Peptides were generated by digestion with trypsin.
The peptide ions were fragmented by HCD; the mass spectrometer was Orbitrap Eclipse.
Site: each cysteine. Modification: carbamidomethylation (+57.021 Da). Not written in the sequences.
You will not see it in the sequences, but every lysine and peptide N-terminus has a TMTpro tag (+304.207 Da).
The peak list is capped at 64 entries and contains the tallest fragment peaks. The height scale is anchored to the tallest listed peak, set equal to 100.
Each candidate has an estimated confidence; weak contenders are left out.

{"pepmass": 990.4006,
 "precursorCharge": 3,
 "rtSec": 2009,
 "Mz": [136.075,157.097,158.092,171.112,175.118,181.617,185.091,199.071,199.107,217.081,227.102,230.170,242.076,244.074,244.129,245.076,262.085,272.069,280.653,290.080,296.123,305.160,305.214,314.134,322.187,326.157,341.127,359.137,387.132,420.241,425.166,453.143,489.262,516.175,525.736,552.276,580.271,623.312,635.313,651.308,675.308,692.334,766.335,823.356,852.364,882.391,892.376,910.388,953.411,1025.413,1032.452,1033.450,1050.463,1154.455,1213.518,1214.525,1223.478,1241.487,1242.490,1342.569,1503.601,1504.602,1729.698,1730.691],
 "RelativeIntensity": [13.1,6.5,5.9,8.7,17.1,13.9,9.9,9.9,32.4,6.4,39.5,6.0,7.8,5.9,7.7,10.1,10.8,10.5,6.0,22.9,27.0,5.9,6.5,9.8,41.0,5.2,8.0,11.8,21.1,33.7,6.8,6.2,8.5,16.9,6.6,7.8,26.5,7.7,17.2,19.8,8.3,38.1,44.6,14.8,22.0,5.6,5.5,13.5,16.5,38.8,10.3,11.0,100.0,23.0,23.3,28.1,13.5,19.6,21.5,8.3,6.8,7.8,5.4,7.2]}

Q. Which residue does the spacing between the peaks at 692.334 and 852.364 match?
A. The difference is 160.030, which corresponds to cysteine (C) with carbamidomethylation, residue mass 160.031.

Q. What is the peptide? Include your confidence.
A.
#1 DCADGSDESPECEYPTCGPSEFR, probability 99%

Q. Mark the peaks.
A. y1 +R at 175.118; y2 +F at 322.187; y5 +PSE at 635.313; y6 +G at 692.334; y7 +C at 852.364; y8 +T at 953.411; y9 +P at 1050.463; y9^2 at 525.736; y10 +Y at 1213.518; y11 +E at 1342.569; b1 +D at 420.241; b2 +C at 580.271; b3 +A at 651.308; b4 +D at 766.335; b5 +G at 823.356; b6 +S at 910.388; b7 +D at 1025.413; b8 +E at 1154.455; b9 +S at 1241.487; y1-NH3 at 158.092; y2-NH3 at 305.160; y6-NH3 at 675.308; y9-H2O at 1032.452; b6-H2O at 892.376; b9-H2O at 1223.478; a2 at 552.276; a3 at 623.312; a6 at 882.391; int. SP-CO at 157.097; int. PT-CO at 171.112; int. SP at 185.091; int. ES-H2O at 199.071; int. PT at 199.107; int. ES at 217.081; int. PE at 227.102; int. TC-H2O at 244.074; int. DE at 245.076; int. TC at 262.085; int. EC-H2O at 272.069; int. EC at 290.080; int. ESP-H2O at 296.123; int. ESP at 314.134; int. PTC-H2O at 341.127; int. PTC at 359.137; int. PEC at 387.132; int. CEY at 453.143; int. PECE at 516.175; immonium Y at 136.075; whole tag at 305.214; y9-H2O M+1 at 1033.450; y10 M+1 at 1214.525; b9 M+1 at 1242.490

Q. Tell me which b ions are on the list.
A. b1, b2, b3, b4, b5, b6, b7, b8 and b9.

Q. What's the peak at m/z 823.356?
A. mz=823.356; ion=b5; description=the first 5 residues (DCADG), charge 1+

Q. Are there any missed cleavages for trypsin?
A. No.

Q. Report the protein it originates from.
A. Prolow-density lipoprotein receptor-related protein 1 (LRP1, Q07954), residues 2842 to 2864.